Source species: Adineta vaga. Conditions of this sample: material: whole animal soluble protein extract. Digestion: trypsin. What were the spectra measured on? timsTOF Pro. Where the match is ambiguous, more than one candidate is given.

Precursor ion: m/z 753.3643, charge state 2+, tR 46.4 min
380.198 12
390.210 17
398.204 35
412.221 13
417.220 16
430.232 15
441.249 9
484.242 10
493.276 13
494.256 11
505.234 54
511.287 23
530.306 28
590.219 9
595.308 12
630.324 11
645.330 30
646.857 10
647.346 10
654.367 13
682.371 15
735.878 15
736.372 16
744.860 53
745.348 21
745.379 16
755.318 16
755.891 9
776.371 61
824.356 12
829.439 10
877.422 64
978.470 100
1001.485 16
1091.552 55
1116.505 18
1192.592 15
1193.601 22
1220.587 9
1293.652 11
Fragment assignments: 390.21 y(3), 505.23 y(4), 682.37 b(5), 744.86 parent-NH3^2+, 824.36 y(7), 829.44 b(6), 1001.49 b(8), 1116.51 b(9), 1220.59 y(10)
Peptide candidates: {"REPWLFGDDNTR": "90%"}
Modified residues: none | Elemental formula: C66H96N20O21 | Calculated mass: 1504.7059 Da | Error: +5.4 ppm | Explained intensity: 23% | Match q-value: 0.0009 | Observed mass: 1504.714 Da | Residues the ladder does not order: R1-E2, P3-L5, G7-D8, N10-R12